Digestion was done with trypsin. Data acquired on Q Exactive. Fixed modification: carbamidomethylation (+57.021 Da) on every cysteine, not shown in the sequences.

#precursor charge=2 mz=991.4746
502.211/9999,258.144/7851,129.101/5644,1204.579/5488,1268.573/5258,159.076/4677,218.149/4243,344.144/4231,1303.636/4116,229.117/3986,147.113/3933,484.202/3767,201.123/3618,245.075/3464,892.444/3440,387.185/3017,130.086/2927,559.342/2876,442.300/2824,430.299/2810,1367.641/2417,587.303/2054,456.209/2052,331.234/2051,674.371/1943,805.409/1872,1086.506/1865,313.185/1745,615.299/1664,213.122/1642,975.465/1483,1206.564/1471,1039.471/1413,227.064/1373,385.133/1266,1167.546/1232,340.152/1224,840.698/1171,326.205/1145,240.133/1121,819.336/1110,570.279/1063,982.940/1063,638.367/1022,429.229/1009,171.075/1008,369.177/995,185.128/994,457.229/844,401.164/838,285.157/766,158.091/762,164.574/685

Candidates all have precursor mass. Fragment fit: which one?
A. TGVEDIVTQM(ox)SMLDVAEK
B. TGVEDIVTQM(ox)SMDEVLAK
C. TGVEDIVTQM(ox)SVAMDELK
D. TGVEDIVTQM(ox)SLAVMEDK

B. Tally of matched b and y ions: 13 for A, 17 for B, 12 for C and 12 for D.

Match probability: 99%
Explained peaks: 129.101 [y1-H2O] | 130.086 [y1-NH3] | 147.113 [y1] | 159.076 [b2] | 185.128 [LA internal] | 201.123 [y2-NH3] | 218.149 [y2] | 227.064 [ED-H2O internal] | 229.117 [VE internal] | 240.133 [b3-H2O] | 245.075 [ED internal] | 258.144 [b3] | 331.234 [y3] | 344.144 [VED internal] | 369.177 [b4-H2O] | 387.185 [b4] | 401.164 [GVED internal] | 430.299 [y4] | 457.229 [VEDI internal] | 484.202 [b5-H2O] | 502.211 [b5] | 559.342 [y5] | 587.303 [a6] | 615.299 [b6] | 674.371 [y6] | 805.409 [y7] | 892.444 [y8] | 1039.471 [y9] | 1167.546 [y10] | 1204.579 [y11-CH4SO] | 1268.573 [y11] | 1367.641 [y12]